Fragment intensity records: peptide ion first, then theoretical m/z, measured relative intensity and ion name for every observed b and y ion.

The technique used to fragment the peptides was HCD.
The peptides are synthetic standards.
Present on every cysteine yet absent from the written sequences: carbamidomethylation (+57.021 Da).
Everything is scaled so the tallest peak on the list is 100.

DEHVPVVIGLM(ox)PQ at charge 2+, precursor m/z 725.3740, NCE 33
147.076,6 (y1)
244.129,100 (y2)
382.136,35 (b3)
391.165,9 (y3)
445.243,2 (b8²⁺)
473.753,9 (b9²⁺)
481.204,44 (b4)
530.295,3 (b10²⁺)
578.257,2 (b5)
677.325,9 (b6)
776.394,10 (b7)
889.478,7 (b8)
946.499,14 (b9)
1059.583,9 (b10)
1206.619,8 (b11)

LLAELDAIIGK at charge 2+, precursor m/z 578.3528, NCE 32
147.113,9 (y1)
204.134,15 (y2)
227.175,66 (b2)
298.213,14 (b3)
317.218,24 (y3)
427.255,9 (b4)
430.302,7 (y4)
501.340,12 (y5)
521.811,1 (y10²⁺)
540.339,2 (b5)
616.366,19 (y6)
655.366,3 (b6)
726.403,9 (b7)
729.451,30 (y7)
839.487,1 (b8)
858.493,25 (y8)
929.530,100 (y9)
1042.614,10 (y10)

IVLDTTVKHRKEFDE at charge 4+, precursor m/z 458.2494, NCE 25
148.060,7 (y1)
213.160,22 (b2)
263.087,1 (y2)
463.909,10 (y11³⁺)
480.730,2 (y7²⁺)
502.251,6 (y12³⁺)
539.946,100 (y13³⁺)
544.778,4 (y8²⁺)
572.969,39 (y14³⁺)
594.312,5 (y9²⁺)
644.836,7 (y10²⁺)
695.360,32 (y11²⁺)
752.873,66 (y12²⁺)
809.415,14 (y13²⁺)
960.453,1 (y7)

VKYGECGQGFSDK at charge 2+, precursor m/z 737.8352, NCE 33
147.113,11 (y1)
228.171,35 (b2)
262.140,11 (y2)
349.172,19 (y3)
391.234,18 (b3)
448.255,1 (b4)
496.240,7 (y4)
553.262,29 (y5)
577.298,3 (b5)
624.253,7 (y11²⁺)
681.320,5 (y6)
688.301,49 (y12²⁺)
738.342,63 (y7)
898.372,27 (y8)
922.409,3 (b8)
979.430,1 (b9)
1027.415,11 (y9)
1084.436,59 (y10)
1126.499,2 (b10)
1213.531,2 (b11)
1247.500,100 (y11)
1328.558,4 (b12)
1375.595,1 (y12)

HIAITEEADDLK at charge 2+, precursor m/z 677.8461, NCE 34
147.113,21 (y1)
251.150,100 (b2)
260.197,34 (y2)
322.187,27 (b3)
375.224,16 (y3)
397.706,2 (b7²⁺)
433.224,1 (b8²⁺)
435.271,15 (b4)
490.251,13 (y4)
536.319,4 (b5)
561.288,17 (y5)
665.362,6 (b6)
690.330,11 (y6)
794.404,7 (b7)
819.373,8 (y7)
865.441,2 (b8)
920.421,21 (y8)
980.468,3 (b9)
1033.505,13 (y9)
1095.495,13 (b10)
1104.542,64 (y10)
1208.579,2 (b11)
1217.626,13 (y11)

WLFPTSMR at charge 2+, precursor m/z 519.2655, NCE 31
175.119,7 (y1)
296.150,14 (y5²⁺)
300.171,35 (b2)
369.684,3 (y6²⁺)
447.239,2 (b3)
494.239,10 (y4)
591.292,92 (y5)
738.360,100 (y6)
851.444,24 (y7)

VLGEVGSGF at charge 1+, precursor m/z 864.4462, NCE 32
166.086,9 (y1)
213.160,38 (b2)
223.108,18 (y2)
270.181,28 (b3)
310.140,17 (y3)
367.161,15 (y4)
399.224,100 (b4)
466.230,37 (y5)
498.292,11 (b5)
555.314,4 (b6)
595.272,2 (y6)
642.346,4 (b7)
652.294,7 (y7)
699.367,2 (b8)
765.378,5 (y8)